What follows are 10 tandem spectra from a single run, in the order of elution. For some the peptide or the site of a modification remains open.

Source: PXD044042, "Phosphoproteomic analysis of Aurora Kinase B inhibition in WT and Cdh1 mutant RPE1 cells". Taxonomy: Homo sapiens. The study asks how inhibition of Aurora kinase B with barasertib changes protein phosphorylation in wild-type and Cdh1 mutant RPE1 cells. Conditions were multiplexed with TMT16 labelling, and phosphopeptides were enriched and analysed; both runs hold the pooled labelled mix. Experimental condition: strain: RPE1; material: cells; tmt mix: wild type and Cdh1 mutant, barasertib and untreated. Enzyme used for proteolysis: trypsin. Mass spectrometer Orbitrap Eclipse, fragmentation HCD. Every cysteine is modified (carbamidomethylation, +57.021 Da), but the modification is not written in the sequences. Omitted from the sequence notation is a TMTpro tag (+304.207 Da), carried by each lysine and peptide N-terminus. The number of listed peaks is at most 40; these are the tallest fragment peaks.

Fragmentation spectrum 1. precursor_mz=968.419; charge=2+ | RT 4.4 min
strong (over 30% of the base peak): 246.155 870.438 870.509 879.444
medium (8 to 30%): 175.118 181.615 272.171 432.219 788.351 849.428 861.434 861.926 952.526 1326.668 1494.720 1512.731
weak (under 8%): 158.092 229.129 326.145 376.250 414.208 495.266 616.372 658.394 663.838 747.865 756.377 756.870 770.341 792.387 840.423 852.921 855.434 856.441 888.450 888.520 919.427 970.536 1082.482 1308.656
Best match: AGS[+79.9663]RPQS[+79.9663]PSGDADAR [likely]; alternatively AGS[+79.9663]RPQSPS[+79.9663]GDADAR [long shot]
Positional isomers that this scan does not fully resolve.
Peak annotations, taking the likeliest candidate:
  246.155 y(2)
  788.351 y(8)
  432.219 y(4)
  175.118 y(1)
  1082.482 y(11)-H3PO4
  658.394 b(4)-H3PO4
  376.250 b(1)
  919.427 parent-H3PO4^2
  770.341 y(8)-H2O
  229.129 y(2)-NH3
  414.208 y(4)-H2O
  158.092 y(1)-NH3
  756.377 b(4)

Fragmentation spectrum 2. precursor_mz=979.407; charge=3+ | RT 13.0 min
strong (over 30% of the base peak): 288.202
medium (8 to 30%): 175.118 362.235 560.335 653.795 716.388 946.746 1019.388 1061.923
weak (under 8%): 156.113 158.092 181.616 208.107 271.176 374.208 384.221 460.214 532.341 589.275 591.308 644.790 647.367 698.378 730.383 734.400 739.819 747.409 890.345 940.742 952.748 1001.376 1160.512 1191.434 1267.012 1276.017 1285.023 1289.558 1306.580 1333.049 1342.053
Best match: GPTSS[+79.9663]PCEEEGDEGEEDRTSDLR [near certain]
Peak annotations:
  288.202 y(2)
  175.118 y(1)
  716.388 b(5)-H3PO4
  560.335 b(3)
  1061.923 y(18)^2
  946.746 parent-H3PO4^3
  653.795 y(11)^2
  362.235 b(1)
  460.214 int(DRTS)
  374.208 y(6)^2
  591.308 y(5)
  271.176 y(2)-NH3
  747.409 y(6)
  1276.017 b(21)-H3PO4^2
  589.275 y(10)^2
  730.383 y(6)-NH3
  1160.512 y(10)-NH3
  739.819 y(13)^2
  1306.580 y(11)
  158.092 y(1)-NH3
  647.367 b(4)
  532.341 a(3)
  644.790 y(11)-H2O^2
  1289.558 y(11)-NH3

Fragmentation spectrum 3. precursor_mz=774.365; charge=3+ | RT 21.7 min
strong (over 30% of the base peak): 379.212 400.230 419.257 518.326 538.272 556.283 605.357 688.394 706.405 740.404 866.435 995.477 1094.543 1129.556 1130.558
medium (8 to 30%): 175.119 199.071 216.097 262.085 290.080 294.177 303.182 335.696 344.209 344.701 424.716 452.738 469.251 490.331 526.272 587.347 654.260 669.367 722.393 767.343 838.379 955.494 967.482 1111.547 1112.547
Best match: NVSTCEVSSSQAISS[+79.9663]PQR [near certain]
Peak annotations:
  995.477 b(6)
  400.230 y(3)
  518.326 b(2)
  605.357 b(3)
  706.405 b(4)
  419.257 b(1)
  556.283 y(5)-H3PO4
  1094.543 b(7)
  688.394 b(4)-H2O
  740.404 y(7)-H3PO4
  866.435 b(5)
  1130.558 y(11)-H3PO4+i
  1129.556 y(11)-H3PO4
  290.080 int(CE)
  175.119 y(1)
  469.251 y(4)-H3PO4
  669.367 y(6)-H3PO4
  587.347 b(3)-H2O
  654.260 y(5)
  838.379 y(7)
  955.494 y(9)-H3PO4
  262.085 int(TC)
  967.482 a(6)
  767.343 y(6)
  216.097 int(SQ)
  490.331 a(2)

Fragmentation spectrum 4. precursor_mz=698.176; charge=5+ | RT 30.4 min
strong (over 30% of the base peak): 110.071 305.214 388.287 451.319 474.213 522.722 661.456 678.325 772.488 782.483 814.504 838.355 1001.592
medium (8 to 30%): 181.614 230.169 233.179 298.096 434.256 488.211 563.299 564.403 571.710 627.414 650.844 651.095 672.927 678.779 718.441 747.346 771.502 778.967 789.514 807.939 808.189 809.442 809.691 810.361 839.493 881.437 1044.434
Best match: EEDCHS[+79.9663]PTSKPPKPDQPLK [near certain]
Peak annotations:
  678.325 b(3)
  661.456 y(3)
  838.355 b(4)
  522.722 b(6)-H3PO4^2
  814.504 y(9)^2
  451.319 y(1)
  110.071 imm H
  1001.592 y(6)
  305.214 intact tag
  772.488 y(4)-NH3
  782.483 y(13)^3
  839.493 int(PPKPD)
  810.361 a(4)
  434.256 b(1)
  718.441 int(PTSK)
  571.710 b(6)^2
  789.514 y(4)
  627.414 int(KPP)
  488.211 b(5)^2
  564.403 y(2)
  298.096 int(CH)
  771.502 y(4)-H2O
  563.299 b(2)
  1044.434 b(6)-H3PO4
  881.437 b(10)-H3PO4^2

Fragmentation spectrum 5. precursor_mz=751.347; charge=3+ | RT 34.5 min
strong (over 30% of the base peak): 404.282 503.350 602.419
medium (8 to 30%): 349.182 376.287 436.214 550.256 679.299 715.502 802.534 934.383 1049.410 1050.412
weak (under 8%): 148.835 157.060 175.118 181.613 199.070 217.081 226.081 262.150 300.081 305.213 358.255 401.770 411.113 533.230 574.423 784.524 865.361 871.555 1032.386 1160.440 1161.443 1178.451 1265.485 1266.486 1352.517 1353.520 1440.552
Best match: VVVISSSEDS[+79.9663]DAENSSSR [near certain]
Peak annotations:
  602.419 b(3)
  503.350 b(2)
  404.282 b(1)
  715.502 b(4)
  550.256 y(5)
  1050.412 y(10)-H3PO4+i
  1049.410 y(10)-H3PO4
  679.299 y(6)
  436.214 y(4)
  349.182 y(3)
  934.383 y(9)-H3PO4
  802.534 b(5)
  376.287 a(1)
  1266.486 y(12)-H3PO4+i
  1178.451 y(11)-H3PO4
  262.150 y(2)
  574.423 a(3)
  175.118 y(1)
  784.524 b(5)-H2O
  865.361 y(8)
  1265.485 y(12)-H3PO4
  533.230 y(5)-NH3
  217.081 int(SE)
  305.213 intact tag
  871.555 b(6)-H2O
  1353.520 y(13)-H3PO4+i
  199.070 int(SE-H2O)
  1352.517 y(13)-H3PO4

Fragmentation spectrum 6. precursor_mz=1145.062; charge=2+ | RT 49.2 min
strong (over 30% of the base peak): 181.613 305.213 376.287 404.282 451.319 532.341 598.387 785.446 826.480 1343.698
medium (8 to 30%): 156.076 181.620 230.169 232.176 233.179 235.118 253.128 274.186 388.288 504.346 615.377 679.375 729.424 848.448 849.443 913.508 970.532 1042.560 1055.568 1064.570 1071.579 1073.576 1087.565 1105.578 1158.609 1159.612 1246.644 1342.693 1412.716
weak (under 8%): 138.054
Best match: VQM[+15.9949]TS[+79.9663]PSSTGSPMFK [likely]; alternatively VQM[+15.9949]T[+79.9663]SPSSTGSPMFK [long shot]
Positional isomers that this scan does not fully resolve.
Peak annotations, taking the likeliest candidate:
  404.282 b(1)
  826.480 y(4)
  451.319 y(1)
  376.287 a(1)
  532.341 b(2)
  305.213 intact tag
  598.387 y(2)
  970.532 y(6)
  615.377 b(3)-CH4SO
  849.443 b(5)-H3PO4
  504.346 a(2)
  1342.693 y(10)
  1071.579 y(7)
  679.375 b(3)
  913.508 y(5)
  1159.612 y(8)+i
  1158.609 y(8)
  729.424 y(3)

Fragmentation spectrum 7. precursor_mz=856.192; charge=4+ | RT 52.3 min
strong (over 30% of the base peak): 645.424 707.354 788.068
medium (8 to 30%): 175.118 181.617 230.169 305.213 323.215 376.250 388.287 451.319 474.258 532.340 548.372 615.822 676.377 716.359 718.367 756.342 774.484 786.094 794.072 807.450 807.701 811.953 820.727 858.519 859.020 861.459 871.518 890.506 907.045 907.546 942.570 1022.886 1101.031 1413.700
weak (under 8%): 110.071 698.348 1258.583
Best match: AASS[+79.9663]DQLRDNS[+79.9663]PPPAFKPEPPK [toss-up]; alternatively AAS[+79.9663]SDQLRDNS[+79.9663]PPPAFKPEPPK [toss-up]
Positional isomers that this scan does not fully resolve.
Peak annotations, taking the likeliest candidate:
  645.424 y(3)
  451.319 y(1)
  548.372 y(2)
  871.518 y(5)
  305.213 intact tag
  907.546 y(11)^2+i
  907.045 y(11)^2
  859.020 y(10)^2+i
  718.367 b(5)-H3PO4
  376.250 b(1)
  942.570 int(PPPAFK)
  858.519 y(10)^2
  756.342 b(11)-H3PO4^2
  615.822 b(9)-H3PO4^2
  323.215 y(3)^2

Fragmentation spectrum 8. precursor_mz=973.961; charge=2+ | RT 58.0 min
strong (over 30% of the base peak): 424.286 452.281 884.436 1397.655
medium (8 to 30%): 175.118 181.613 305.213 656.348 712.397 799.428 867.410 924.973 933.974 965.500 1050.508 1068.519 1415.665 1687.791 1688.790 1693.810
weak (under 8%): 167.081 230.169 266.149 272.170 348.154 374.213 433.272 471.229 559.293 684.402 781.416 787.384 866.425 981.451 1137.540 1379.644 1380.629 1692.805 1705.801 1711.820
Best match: FPYSPS[+79.9663]PPMANGAAR [very likely]
Peak annotations:
  884.436 y(9)
  452.281 b(1)
  1397.655 y(14)-H3PO4
  424.286 a(1)
  1050.508 y(11)-H3PO4
  924.973 parent-H3PO4^2
  305.213 intact tag
  867.410 y(9)-NH3
  799.428 b(4)
  712.397 b(3)
  175.118 y(1)
  965.500 b(6)-H3PO4
  787.384 y(8)
  684.402 a(3)
  1137.540 y(12)-H3PO4
  559.293 y(6)
  348.154 int(PYS)
  781.416 b(4)-H2O
  374.213 y(4)
  471.229 y(5)-NH3

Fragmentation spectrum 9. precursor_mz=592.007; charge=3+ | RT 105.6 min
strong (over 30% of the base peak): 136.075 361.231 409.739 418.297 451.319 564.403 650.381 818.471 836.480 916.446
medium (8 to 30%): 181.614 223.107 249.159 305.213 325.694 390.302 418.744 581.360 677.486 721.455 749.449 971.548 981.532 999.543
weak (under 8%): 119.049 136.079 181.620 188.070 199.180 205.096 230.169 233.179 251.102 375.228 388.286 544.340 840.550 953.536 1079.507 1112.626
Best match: LYS[+79.9663]VSYLLK [near certain]
Peak annotations:
  451.319 y(1)
  136.075 imm Y
  564.403 y(2)
  650.381 b(3)-H3PO4
  916.446 b(5)-H2O
  418.297 b(1)
  836.480 b(5)-H3PO4
  749.449 b(4)-H3PO4
  677.486 y(3)
  999.543 b(6)-H3PO4
  581.360 b(2)
  305.213 intact tag
  223.107 int(SY-CO)
  390.302 a(1)
  1079.507 b(6)-H2O
  840.550 y(4)
  251.102 int(SY)
  1112.626 b(7)-H3PO4

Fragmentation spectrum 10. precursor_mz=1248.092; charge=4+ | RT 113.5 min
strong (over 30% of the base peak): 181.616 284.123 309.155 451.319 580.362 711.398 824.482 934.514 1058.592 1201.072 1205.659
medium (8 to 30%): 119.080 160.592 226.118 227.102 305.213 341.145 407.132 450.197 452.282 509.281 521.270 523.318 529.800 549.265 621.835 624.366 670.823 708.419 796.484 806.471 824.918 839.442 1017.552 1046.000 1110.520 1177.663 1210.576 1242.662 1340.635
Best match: FATSLPHFPGCAGPTEDELS[+79.9663]LPEGPSVPSSSLPQT[+79.9663]PEQEK [long shot]; alternatively FATSLPHFPGCAGPT[+79.9663]EDELSLPEGPSVPSSSLPQT[+79.9663]PEQEK [long shot]; alternatively FATSLPHFPGCAGPTEDELSLPEGPS[+79.9663]VPSSSLPQT[+79.9663]PEQEK [long shot]; alternatively FATSLPHFPGCAGPTEDELSLPEGPSVPS[+79.9663]SSLPQT[+79.9663]PEQEK [long shot]
Positional isomers that this scan does not fully resolve.
Peak annotations, taking the likeliest candidate:
  934.514 y(5)
  824.482 b(5)
  451.319 y(1)
  711.398 b(4)
  580.362 y(2)
  1058.592 b(7)
  1205.659 b(8)
  1201.072 b(20)-H3PO4^2
  284.123 int(PEG)
  806.471 b(5)-H2O
  1017.552 y(6)-H3PO4
  670.823 y(8)^2
  1177.663 a(8)
  708.419 y(3)
  509.281 y(6)-H3PO4^2
  452.282 b(1)
  1242.662 y(8)-H3PO4
  549.265 y(6)-H2O^2
  529.800 b(7)^2
  226.118 int(PQ)
  305.213 intact tag
  621.835 y(8)-H3PO4^2
  227.102 int(PE)
  624.366 b(3)
  796.484 a(5)
  407.132 int(PQT[+79.9663])
  523.318 b(2)
  1340.635 y(8)